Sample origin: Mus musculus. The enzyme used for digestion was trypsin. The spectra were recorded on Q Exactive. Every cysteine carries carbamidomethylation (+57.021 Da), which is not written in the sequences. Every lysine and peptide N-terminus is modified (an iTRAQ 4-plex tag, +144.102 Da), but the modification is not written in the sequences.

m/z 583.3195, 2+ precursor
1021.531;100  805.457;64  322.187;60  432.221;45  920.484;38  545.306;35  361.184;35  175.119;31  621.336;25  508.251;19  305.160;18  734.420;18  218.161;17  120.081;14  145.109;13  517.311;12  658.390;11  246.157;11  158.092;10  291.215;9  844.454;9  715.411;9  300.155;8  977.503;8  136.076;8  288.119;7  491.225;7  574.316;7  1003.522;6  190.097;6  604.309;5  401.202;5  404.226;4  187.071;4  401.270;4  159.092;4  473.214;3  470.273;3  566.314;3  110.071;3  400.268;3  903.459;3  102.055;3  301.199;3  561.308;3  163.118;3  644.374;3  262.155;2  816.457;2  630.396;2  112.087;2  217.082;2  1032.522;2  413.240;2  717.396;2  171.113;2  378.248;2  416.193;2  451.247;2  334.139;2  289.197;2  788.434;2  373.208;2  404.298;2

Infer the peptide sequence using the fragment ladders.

Precursor: m/z 583.3195; charge: 2+; neutral mass: 1164.624 Da.

y ions read from the C-terminal end; the starting point is water plus a proton (19.018):
y1 175.119: +156.101 = R
y2 322.187: +147.068 = F
y? 508.251: +186.064 = perhaps W, or A + D, or E + G (order unknown)
y? 621.336: +113.085 = L/I
y? 734.420: +113.084 = L/I
y? 805.457: +71.037 = A
y? 920.484: +115.027 = D
MH+ exceeds the last y ion by 245.15, corresponding to T with the terminal +144.10

From the N-terminus, the b series, with one proton (1.007) as its origin:
b1 246.157: +245.150 = T with the terminal +144.10
b2 361.184: +115.027 = D
b3 432.221: +71.037 = A
b4 545.306: +113.085 = L/I
b5 658.390: +113.084 = L/I
b6 715.411: +57.021 = G
b7 844.454: +129.043 = E
Remainder from the last b ion to MH+ minus water: 303.17 = perhaps F + R (order unknown)

The peptide comes out as TDALLGEFR, calculated mass 1164.626 Da. Telling L from I takes more than these masses.

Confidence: almost certain
Interpreted peaks: y7+ at 805.457, y2+ at 322.187, b3+ at 432.221, y8+ at 920.484, b4+ at 545.306, b2+ at 361.184, y1+ at 175.119, y5+ at 621.336, y4+ at 508.251, y2-NH3+ at 305.160, y6+ at 734.420, a1+ at 218.161, imm F at 120.081, tag ion at 145.109, a4+ at 517.311, b5+ at 658.390, b1+ at 246.157, y1-NH3+ at 158.092, b7+ at 844.454, b6+ at 715.411, int DAL at 300.155, y4-NH3+ at 491.225, parent-H2O++ at 574.316, y5-NH3+ at 604.309, a3+ at 404.226, int DA at 187.071, y8-NH3+ at 903.459, imm E at 102.055, a7+ at 816.457, a5+ at 630.396, imm R-NH3 at 112.087, int DALL at 413.240, y6-NH3+ at 717.396, int LG at 171.113, int GEF at 334.139, y7-NH3+ at 788.434